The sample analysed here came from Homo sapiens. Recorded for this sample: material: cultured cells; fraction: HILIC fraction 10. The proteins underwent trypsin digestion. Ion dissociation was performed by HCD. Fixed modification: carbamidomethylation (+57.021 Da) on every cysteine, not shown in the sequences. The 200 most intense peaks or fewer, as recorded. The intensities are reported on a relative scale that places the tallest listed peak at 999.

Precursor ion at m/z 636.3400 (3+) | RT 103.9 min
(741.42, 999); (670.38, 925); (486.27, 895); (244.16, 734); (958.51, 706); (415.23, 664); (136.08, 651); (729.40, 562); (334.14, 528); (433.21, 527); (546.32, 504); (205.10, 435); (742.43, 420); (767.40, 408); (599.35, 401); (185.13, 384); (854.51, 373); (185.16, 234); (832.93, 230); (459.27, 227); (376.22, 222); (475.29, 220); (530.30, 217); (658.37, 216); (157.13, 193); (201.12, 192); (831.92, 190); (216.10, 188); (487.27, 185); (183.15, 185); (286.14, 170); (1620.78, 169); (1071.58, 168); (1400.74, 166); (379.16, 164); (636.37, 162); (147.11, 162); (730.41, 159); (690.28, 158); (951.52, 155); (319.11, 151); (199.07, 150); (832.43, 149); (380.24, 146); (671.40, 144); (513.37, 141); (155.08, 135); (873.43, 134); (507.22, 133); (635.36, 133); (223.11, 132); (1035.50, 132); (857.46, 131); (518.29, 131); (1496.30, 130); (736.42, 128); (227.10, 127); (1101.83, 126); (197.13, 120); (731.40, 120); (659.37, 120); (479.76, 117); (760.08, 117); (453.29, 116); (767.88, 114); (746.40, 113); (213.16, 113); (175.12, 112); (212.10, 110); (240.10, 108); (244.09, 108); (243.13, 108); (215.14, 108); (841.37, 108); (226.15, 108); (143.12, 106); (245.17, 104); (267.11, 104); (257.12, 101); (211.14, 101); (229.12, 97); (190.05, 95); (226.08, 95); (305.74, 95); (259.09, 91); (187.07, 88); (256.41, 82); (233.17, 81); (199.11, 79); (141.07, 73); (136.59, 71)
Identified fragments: 136.08 [imm(Y)], 147.11 [y1], 205.10 [b2], 226.15 [y2-H2O], 244.16 [y2], 245.17 [y2 isotope], 286.14 [GEV internal], 334.14 [b3], 379.16 [SYQ internal], 415.23 [y4], 433.21 [b4], 486.27 [y5], 487.27 [y5 isotope], 507.22 [SYQQ internal], 599.35 [y6], 670.38 [y7], 741.42 [y8], 742.43 [y8 isotope], 854.51 [y9]
Peptide matches:
  FGEVISYQQLAALAGNPK picked at isotope +1 - 0.90
Modified residues: none | Chemical formula: C87H136N22O26 | Calculated monoisotopic mass: 1904.9996 Da | Matched intensity: 42% | Neutral mass: 1905.998 Da (M+1 peak) | Order taken from the database: F1-G2, I5-Q9, G15-N16